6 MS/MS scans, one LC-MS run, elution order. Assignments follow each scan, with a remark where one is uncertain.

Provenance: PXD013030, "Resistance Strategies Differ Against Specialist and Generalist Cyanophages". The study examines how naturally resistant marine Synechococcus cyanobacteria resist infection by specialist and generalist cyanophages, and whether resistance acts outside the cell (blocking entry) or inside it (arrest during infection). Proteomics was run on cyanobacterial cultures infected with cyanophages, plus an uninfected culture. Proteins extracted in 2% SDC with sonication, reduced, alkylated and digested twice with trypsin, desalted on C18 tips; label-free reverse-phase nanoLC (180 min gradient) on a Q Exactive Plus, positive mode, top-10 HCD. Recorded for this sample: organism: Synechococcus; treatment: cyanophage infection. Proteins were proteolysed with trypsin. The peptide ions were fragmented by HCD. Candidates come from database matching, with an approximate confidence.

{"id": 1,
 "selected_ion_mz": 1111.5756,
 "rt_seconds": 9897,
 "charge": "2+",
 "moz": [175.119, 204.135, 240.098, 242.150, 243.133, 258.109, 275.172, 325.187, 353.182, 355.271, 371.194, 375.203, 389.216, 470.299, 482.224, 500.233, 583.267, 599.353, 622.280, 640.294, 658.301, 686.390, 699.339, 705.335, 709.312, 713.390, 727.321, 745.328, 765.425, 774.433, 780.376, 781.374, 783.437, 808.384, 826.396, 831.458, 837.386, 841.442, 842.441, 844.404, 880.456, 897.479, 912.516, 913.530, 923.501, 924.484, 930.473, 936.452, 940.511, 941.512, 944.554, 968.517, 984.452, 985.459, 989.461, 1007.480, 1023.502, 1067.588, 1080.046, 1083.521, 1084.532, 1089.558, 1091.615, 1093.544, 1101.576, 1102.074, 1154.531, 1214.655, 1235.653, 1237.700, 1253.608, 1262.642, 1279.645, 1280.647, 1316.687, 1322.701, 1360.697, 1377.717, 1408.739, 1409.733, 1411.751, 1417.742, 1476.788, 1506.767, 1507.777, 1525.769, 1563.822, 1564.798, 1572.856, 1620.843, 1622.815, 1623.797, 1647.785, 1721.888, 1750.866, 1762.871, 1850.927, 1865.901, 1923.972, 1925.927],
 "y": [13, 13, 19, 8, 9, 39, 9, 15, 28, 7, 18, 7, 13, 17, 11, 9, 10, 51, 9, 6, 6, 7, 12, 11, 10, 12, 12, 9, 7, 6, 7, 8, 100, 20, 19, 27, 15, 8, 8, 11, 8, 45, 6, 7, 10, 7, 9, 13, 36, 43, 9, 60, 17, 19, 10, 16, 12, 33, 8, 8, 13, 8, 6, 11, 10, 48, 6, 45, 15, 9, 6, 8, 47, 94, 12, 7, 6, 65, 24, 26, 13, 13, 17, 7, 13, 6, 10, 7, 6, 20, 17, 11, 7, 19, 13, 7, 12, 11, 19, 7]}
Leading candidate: EQIETGSVYFVANPSPLNAGK via the M+1 peak, 0.90
Matched intensity: 46%; Bond coverage: 17 of 20; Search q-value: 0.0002; Measured neutral mass: 2221.137 Da (M+1 peak); Stretches of unproven order: E1-Q2, P16-L17, G20-K21
Labelled peaks: {"783.437": "y8", "1377.717": "y13", "968.517": "y10", "599.353": "y6", "897.479": "y9", "1214.655": "y12", "258.109": "b2", "1067.588": "y11", "353.182": "b3-H2O", "1620.843": "y16", "1721.888": "y17", "240.098": "b2-H2O", "826.396": "b8-H2O", "371.194": "b3", "1476.788": "y14", "325.187": "internal-PLN", "389.216": "y4", "204.135": "y2", "727.321": "b7-H2O", "1850.927": "y18", "844.404": "b8", "482.224": "b4-H2O", "1563.822": "y15", "583.267": "b5-H2O", "989.461": "b9-H2O", "275.172": "y3", "500.233": "b4", "243.133": "internal-IE", "880.456": "y9-NH3", "242.150": "internal-QI", "686.390": "y7", "765.425": "y8-H2O", "1360.697": "y13-NH3", "1154.531": "b10", "640.294": "b6-H2O", "658.301": "b6", "1253.608": "b11"}

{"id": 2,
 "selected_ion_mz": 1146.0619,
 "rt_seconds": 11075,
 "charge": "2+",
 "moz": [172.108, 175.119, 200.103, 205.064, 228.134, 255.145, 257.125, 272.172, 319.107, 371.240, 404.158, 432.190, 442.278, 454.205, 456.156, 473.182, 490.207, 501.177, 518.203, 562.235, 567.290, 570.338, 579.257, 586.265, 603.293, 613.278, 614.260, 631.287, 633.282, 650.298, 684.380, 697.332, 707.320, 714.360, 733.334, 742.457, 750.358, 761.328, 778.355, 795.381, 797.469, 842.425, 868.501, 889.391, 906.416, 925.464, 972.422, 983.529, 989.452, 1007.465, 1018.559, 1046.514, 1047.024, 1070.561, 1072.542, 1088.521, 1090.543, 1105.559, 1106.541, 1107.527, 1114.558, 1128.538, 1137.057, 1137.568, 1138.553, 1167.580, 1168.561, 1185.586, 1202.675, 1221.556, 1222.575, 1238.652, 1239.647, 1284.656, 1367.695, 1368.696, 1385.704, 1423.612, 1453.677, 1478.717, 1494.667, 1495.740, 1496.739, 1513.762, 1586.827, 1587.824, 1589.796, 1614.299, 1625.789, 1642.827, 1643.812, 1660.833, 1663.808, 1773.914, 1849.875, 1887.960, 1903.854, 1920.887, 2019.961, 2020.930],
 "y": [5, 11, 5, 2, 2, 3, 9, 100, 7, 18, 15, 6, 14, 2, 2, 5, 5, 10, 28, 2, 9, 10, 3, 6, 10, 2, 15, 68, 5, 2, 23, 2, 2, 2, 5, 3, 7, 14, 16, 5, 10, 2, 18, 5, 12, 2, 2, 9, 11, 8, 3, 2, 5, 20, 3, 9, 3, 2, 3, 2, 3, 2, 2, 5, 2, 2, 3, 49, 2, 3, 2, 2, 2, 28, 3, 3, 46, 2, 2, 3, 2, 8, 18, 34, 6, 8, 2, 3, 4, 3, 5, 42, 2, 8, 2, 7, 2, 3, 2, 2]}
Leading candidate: [Carbamidomethyl]-AAGM[Oxidation]NLFQTVDSDALNQAVPR, 0.30
Measured neutral mass: 2290.109 Da
Labelled peaks: {"272.172": "y2", "631.287": "b6", "1185.586": "y11", "1385.704": "y13", "1660.833": "y15", "1513.762": "y14", "518.203": "b5", "1284.656": "y12", "684.380": "y6", "1070.561": "y10", "371.240": "y3", "1496.739": "y14-NH3", "868.501": "y8", "778.355": "b7", "404.158": "b4", "614.260": "b6-NH3", "442.278": "y4", "761.328": "b7-NH3", "906.416": "b8", "175.119": "y1", "989.452": "b9-H2O", "603.293": "a6", "501.177": "b5-NH3", "570.338": "y5", "797.469": "y7", "1088.521": "b10-H2O", "983.529": "y9", "257.125": "b3", "567.290": "b6-CH4SO", "1007.465": "b9", "1773.914": "y16", "1495.740": "y14-H2O", "319.107": "internal-GM[Oxidation]N", "750.358": "a7", "1887.960": "y17", "432.190": "internal-GM[Oxidation]NL", "1137.568": "prec-H2O++ isotope", "1643.812": "y15-NH3", "889.391": "b8-NH3", "200.103": "b2", "172.108": "a2", "490.207": "a5", "1047.024": "y19++ isotope", "1642.827": "y15-H2O", "1106.541": "b10", "1920.887": "b18", "1221.556": "b11", "1368.696": "y13-H2O isotope", "255.145": "y2-NH3", "1367.695": "y13-H2O", "1168.561": "y11-NH3", "613.278": "b6-H2O", "454.205": "b5-CH4SO", "714.360": "b7-CH4SO", "2019.961": "b19", "1046.514": "y19++", "1137.057": "prec-H2O++", "1494.667": "b14", "205.064": "internal-GM[Oxidation]", "1423.612": "b13", "1903.854": "b18-NH3", "228.134": "internal-NL", "1167.580": "y11-H2O"}

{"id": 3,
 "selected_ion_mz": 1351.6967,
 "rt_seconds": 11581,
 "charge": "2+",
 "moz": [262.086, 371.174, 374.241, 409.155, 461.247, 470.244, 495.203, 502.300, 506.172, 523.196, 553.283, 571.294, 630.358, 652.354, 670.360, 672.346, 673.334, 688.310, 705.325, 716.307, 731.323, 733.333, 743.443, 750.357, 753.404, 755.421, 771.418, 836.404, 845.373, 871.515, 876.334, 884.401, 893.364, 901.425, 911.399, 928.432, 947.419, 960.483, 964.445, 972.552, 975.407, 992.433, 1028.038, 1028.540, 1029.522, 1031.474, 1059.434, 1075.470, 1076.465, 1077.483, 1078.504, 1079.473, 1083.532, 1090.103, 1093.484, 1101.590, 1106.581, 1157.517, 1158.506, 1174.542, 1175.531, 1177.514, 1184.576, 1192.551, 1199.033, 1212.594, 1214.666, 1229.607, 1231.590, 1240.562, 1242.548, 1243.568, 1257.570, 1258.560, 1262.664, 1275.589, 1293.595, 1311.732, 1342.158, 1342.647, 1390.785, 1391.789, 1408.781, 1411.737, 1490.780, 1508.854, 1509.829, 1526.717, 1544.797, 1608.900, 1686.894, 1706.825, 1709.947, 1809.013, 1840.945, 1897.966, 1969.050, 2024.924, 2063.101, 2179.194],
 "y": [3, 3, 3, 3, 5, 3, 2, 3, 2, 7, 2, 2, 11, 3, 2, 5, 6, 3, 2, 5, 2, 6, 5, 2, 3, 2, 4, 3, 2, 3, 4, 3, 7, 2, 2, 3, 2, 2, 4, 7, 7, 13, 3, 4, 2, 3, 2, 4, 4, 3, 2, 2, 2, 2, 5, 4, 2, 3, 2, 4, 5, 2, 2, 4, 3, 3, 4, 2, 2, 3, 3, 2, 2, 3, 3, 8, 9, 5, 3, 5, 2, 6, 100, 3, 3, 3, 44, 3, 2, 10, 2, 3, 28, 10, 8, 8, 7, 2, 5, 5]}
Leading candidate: FNM[Oxidation]NPLC[Carbamidomethyl]VTVTPPLETQLGAQNLK via the M+1 peak, 0.99
Matched intensity: 70%; Bond coverage: 16 of 23; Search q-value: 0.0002; Measured neutral mass: 2701.379 Da (M+1 peak); Stretches of unproven order: F1-M3, P5-L6, T16-Q17, G19-A20, N22-K24
Labelled peaks: {"1408.781": "y13", "1509.829": "y14", "1709.947": "y16", "992.433": "b8", "630.358": "y6", "1608.900": "y15", "1809.013": "y17", "1293.595": "b11", "1275.589": "b11-H2O", "975.407": "b8-NH3", "523.196": "b4", "893.364": "b7", "1969.050": "y18", "972.552": "y9", "733.333": "b6", "1391.789": "y13-H2O isotope", "716.307": "b6-NH3", "1311.732": "y12", "1175.531": "b10-NH3", "2179.194": "y20", "1093.484": "b9", "743.443": "y7", "1214.666": "y11", "1174.542": "b10-H2O", "1101.590": "y10", "964.445": "a8", "1076.465": "b9-NH3", "1192.551": "b10", "1075.470": "b9-H2O", "876.334": "b7-NH3", "928.432": "b8-CH4SO", "409.155": "b3", "470.244": "internal-PLC[Carbamidomethyl]V", "262.086": "internal-NM[Oxidation]", "502.300": "y4", "374.241": "y3", "371.174": "internal-PLC[Carbamidomethyl]", "1229.607": "b11-CH4SO", "506.172": "b4-NH3", "1390.785": "y13-H2O", "1090.103": "y20++", "670.360": "internal-PLC[Carbamidomethyl]VTV", "571.294": "internal-PLC[Carbamidomethyl]VT", "755.421": "y14++", "495.203": "a4"}

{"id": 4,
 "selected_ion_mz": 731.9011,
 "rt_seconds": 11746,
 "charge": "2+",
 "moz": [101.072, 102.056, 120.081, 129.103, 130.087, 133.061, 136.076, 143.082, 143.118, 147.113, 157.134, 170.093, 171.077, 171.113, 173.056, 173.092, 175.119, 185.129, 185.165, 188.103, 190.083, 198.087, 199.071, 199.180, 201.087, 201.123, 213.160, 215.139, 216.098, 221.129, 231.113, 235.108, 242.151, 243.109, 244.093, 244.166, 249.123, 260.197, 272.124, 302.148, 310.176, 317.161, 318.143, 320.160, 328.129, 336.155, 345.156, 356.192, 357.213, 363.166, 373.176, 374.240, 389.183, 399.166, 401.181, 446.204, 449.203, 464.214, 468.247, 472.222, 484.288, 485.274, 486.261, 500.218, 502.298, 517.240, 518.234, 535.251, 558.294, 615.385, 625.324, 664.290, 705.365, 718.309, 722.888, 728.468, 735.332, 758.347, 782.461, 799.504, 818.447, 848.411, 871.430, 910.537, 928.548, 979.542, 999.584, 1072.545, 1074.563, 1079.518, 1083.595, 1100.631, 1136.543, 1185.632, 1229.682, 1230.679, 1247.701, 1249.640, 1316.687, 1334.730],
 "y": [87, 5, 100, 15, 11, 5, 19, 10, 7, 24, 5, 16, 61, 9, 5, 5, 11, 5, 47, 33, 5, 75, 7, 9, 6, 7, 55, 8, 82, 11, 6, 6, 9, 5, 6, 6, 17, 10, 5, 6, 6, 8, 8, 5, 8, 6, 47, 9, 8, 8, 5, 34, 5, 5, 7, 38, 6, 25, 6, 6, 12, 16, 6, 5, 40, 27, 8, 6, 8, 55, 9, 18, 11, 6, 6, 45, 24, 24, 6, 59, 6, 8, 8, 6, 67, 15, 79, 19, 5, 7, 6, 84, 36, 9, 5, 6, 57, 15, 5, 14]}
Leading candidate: [Carbamidomethyl]-ASFTAEALLQNLK, 0.90
Matched intensity: 71%; Bond coverage: 12 of 12; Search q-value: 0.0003; Measured neutral mass: 1461.788 Da; Stretches of unproven order: none
Labelled peaks: {"120.081": "imm(F)", "101.072": "a1", "1100.631": "y10", "216.098": "b2", "999.584": "y9", "198.087": "b2-H2O", "928.548": "y8", "799.504": "y7", "1247.701": "y11", "615.385": "y5", "345.156": "b3-H2O", "728.468": "y6", "502.298": "y4", "446.204": "b4-H2O", "374.240": "y3", "188.103": "a2", "517.240": "b5-H2O", "464.214": "b4", "147.113": "y1", "735.332": "b7", "664.290": "b6", "249.123": "internal-FT", "485.274": "y4-NH3", "129.103": "y1-H2O", "1334.730": "y12", "484.288": "y4-H2O", "221.129": "internal-FT-CO", "130.087": "y1-NH3", "260.197": "y2", "356.192": "internal-LQN", "242.151": "internal-LQ", "318.143": "internal-SFT-H2O", "363.166": "b3", "357.213": "y3-NH3", "848.411": "b8", "449.203": "internal-FTAE", "1083.595": "y10-NH3", "1230.679": "y11-NH3", "201.087": "internal-AE", "336.155": "internal-SFT", "535.251": "b5", "302.148": "internal-FTA-H2O", "235.108": "internal-SF", "722.888": "prec-H2O++", "910.537": "y8-H2O", "231.113": "internal-FT-H2O", "185.129": "internal-AL", "1229.682": "y11-H2O", "320.160": "internal-FTA", "1316.687": "b12", "173.092": "internal-TA", "102.056": "imm(E)", "243.109": "internal-QN", "272.124": "internal-AEA", "157.134": "internal-AL-CO"}

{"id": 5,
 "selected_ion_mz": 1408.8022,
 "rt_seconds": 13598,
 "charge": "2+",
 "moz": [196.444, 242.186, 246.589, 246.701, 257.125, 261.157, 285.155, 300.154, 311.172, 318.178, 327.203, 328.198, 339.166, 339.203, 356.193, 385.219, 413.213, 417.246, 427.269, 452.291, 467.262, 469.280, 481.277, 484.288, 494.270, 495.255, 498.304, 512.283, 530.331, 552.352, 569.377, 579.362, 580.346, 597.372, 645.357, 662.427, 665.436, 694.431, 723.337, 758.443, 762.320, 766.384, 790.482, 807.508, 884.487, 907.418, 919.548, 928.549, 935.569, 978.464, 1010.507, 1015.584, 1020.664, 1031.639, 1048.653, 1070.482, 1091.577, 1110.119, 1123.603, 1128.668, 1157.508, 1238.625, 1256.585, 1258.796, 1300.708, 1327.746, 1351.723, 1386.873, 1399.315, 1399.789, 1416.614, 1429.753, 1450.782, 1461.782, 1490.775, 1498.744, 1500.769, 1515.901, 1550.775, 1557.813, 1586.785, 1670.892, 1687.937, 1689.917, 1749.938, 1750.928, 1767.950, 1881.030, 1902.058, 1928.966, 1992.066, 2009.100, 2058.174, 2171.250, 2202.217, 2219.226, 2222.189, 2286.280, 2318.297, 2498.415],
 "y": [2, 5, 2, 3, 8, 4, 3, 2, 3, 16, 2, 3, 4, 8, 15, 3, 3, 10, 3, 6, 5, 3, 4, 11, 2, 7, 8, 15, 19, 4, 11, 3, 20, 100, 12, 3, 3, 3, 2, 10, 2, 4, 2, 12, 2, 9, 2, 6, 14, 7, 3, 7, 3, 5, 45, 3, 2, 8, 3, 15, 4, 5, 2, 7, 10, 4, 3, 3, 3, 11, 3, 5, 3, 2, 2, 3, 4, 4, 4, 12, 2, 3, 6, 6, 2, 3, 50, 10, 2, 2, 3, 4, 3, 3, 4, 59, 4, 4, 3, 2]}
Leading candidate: LKANAVPIQLPIGAEGDLSGIIDLVGNK via the M+1 peak, 0.99
Matched intensity: 77%; Bond coverage: 21 of 27; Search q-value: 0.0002; Measured neutral mass: 2815.590 Da (M+1 peak); Stretches of unproven order: L1-K2, A3-N4, G13-A14, G16-D17, G20-I21, N27-K28
Labelled peaks: {"597.372": "b6", "2219.226": "y22", "1767.950": "y18", "1048.653": "b10", "580.346": "b6-NH3", "530.331": "y5", "318.178": "y3", "356.193": "internal-ANAV", "1128.668": "y11", "935.569": "b9", "645.357": "y6", "807.508": "b8", "1557.813": "y16", "1399.789": "prec-NH3++", "569.377": "a6", "417.246": "y4", "1881.030": "y19", "1300.708": "y13", "758.443": "y7", "257.125": "internal-ANA", "1110.119": "y22++", "498.304": "b5", "339.203": "internal-PIQ", "1015.584": "y10", "1258.796": "b12", "928.549": "y9", "1687.937": "b17", "1031.639": "b10-NH3", "1429.753": "y14", "242.186": "b2", "2286.280": "b23", "261.157": "y2", "481.277": "b5-NH3", "2202.217": "y22-NH3", "2009.100": "y20", "1515.901": "b15", "579.362": "b6-H2O", "1399.315": "prec-H2O++", "1992.066": "y20-NH3", "1750.928": "y18-NH3", "285.155": "internal-NAV", "1020.664": "a10", "427.269": "b4", "1670.892": "y17", "2171.250": "b22", "694.431": "b7", "2318.297": "y23", "2058.174": "b21", "662.427": "internal-PIQLPI", "385.219": "internal-KANA", "790.482": "b8-NH3", "1749.938": "y18-H2O", "884.487": "y18++", "2498.415": "b25"}

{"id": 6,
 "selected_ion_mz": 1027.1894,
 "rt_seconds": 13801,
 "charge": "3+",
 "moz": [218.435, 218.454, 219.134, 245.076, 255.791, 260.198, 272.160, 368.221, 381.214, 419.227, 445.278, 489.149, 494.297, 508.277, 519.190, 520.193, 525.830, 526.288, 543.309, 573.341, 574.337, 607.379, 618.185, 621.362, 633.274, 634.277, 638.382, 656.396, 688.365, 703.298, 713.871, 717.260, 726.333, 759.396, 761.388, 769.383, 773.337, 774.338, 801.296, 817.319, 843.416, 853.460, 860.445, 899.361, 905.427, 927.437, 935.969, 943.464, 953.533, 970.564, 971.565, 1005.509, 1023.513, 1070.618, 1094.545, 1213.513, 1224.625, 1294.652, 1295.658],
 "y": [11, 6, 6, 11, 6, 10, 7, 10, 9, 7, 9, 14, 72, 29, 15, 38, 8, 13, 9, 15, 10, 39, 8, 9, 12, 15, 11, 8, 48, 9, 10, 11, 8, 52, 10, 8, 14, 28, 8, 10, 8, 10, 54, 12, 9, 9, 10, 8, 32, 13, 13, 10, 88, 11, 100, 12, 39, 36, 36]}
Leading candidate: QVTLTLTNVVEDEDEVTVAYTAN[Deamidated]GANALK, 0.90
Matched intensity: 52%; Bond coverage: 12 of 28; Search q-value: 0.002; Measured neutral mass: 3078.546 Da; Stretches of unproven order: Q1-T5, T7-V9, V10-V16, T17-V18, G24-A25, N26-A27, L28-K29
Labelled peaks: {"1094.545": "y11", "1023.513": "y10", "860.445": "y9", "759.396": "y8", "688.365": "y7", "1295.658": "b12-H2O", "1294.652": "y13", "953.533": "b9-NH3", "573.341": "y6", "489.149": "internal-EDED", "526.288": "b5-NH3", "971.565": "b9 isotope", "970.564": "b9", "638.382": "b6-H2O", "245.076": "internal-ED", "260.198": "y2", "1005.509": "y10-H2O", "543.309": "b5", "445.278": "y4", "843.416": "y9-NH3", "656.396": "b6", "272.160": "internal-TVA"}